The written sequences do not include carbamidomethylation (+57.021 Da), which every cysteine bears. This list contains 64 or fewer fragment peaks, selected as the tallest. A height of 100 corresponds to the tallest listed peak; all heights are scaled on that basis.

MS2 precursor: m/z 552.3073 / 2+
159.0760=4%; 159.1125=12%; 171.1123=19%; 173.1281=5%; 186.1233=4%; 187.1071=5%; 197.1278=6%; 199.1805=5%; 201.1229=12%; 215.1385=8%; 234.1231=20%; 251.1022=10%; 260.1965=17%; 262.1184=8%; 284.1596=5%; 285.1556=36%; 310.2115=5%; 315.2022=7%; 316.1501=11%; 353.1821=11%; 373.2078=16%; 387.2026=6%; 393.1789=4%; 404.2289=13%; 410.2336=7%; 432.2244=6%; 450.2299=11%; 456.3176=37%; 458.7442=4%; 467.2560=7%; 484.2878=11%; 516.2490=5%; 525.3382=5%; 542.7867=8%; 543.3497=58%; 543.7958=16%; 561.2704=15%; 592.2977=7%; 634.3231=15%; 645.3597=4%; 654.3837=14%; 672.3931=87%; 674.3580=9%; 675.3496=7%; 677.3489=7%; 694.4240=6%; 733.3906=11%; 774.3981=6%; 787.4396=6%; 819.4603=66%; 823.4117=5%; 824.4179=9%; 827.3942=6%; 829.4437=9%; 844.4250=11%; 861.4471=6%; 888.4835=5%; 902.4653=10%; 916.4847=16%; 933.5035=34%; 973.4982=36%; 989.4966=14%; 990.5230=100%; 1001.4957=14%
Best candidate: LGNFESPVLK
Confidence in the match: 0.99
Other possibilities: n/a
Mods: none; Chemical formula: C51H82N12O15; Monoisotopic mass: 1102.6023 Da; Precursor mass error: -2.0 ppm; Matched intensity: 68%; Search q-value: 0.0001; Source protein: Nucleoporin POM34 (POM34, Q12445); Position in protein: 39-48; Species: Saccharomyces cerevisiae; Neutral mass: 1102.600 Da; Residues the ladder does not order: P7-V8, L9-K10
Marked peaks:
| m/z | ion |
|---|---|
| 171.1123 | b2+ |
| 197.1278 | internal PV |
| 234.1231 | internal NF-CO |
| 260.1965 | y2+ |
| 262.1184 | internal NF |
| 284.1596 | internal SPV |
| 285.1556 | b3+ |
| 310.2115 | internal PVL |
| 404.2289 | a4+ |
| 410.2336 | y7++ |
| 432.2244 | b4+ |
| 456.3176 | y4+ |
| 458.7442 | y8-NH3++ |
| 467.2560 | y8++ |
| 525.3382 | y5-H2O+ |
| 543.3497 | y5+ |
| 543.7958 | p-NH3++ |
| 561.2704 | b5+ |
| 654.3837 | y6-H2O+ |
| 672.3931 | y6+ |
| 819.4603 | y7+ |
| 827.3942 | b8-NH3+ |
| 844.4250 | b8+ |
| 916.4847 | y8-NH3+ |
| 933.5035 | y8+ |
| 973.4982 | y9-NH3+ |
| 990.5230 | y9+ |

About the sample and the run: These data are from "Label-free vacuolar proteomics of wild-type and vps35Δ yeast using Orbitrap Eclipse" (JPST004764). Sample organism: Saccharomyces cerevisiae. Proteins were cut into peptides with trypsin. Spectra from Orbitrap Eclipse, fragmentation method HCD.